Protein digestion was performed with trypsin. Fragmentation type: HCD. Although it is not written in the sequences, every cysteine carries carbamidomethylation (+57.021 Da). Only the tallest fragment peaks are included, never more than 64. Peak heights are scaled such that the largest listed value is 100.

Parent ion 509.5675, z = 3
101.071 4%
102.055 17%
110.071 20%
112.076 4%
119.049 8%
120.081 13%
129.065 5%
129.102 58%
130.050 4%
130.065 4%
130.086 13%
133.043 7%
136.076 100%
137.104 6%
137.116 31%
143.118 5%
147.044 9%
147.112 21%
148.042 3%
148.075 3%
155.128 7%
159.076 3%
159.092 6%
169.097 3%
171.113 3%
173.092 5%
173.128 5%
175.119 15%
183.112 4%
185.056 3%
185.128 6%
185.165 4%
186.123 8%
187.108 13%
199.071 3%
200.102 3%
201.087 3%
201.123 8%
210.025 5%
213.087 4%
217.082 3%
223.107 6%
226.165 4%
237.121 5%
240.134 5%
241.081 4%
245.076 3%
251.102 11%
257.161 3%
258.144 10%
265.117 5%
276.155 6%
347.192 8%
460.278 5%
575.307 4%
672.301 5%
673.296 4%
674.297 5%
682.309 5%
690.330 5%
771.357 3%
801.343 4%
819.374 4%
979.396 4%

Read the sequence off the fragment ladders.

The 3+ precursor ion, m/z 509.5675, has neutral mass 1525.681 Da.

Reading the y ions from the C-terminus, with water plus a proton (19.018) as the start:
y1 147.112: +128.094 = K
y2 276.155: +129.043 = E
y3 347.192: +71.037 = A
y4 460.278: +113.086 = L/I
y5 575.307: +115.029 = D
y6 690.330: +115.023 = D
y7 819.374: +129.044 = E
y8 979.396: +160.022 = C(+57.02)
From the final y ion to the whole peptide (MH+): 547.29 = a gap, not read here

Combined: [547.29]CEDDLAEK. These steps give only the mass of each gap. L = Leu or Ile.

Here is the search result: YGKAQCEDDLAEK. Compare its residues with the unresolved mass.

547.29 Da is YGKAQ, whose residues add up to 547.275.
Whole peptide: calculated 1525.672 Da, measured 1525.681.

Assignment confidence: confident
Identified fragments:
m/z 101.071: immonium Q
m/z 102.055: immonium E
m/z 129.102: y(1)-H2O
m/z 130.086: y(1)-NH3
m/z 133.043: immonium C(cam)
m/z 136.076: immonium Y
m/z 147.112: y(1)
m/z 257.161: int(GKA)
m/z 258.144: y(2)-H2O
m/z 276.155: y(2)
m/z 347.192: y(3)
m/z 460.278: y(4)
m/z 575.307: y(5)
m/z 673.296: y(6)-NH3
m/z 682.309: y(12)++
m/z 690.330: y(6)
m/z 819.374: y(7)
m/z 979.396: y(8)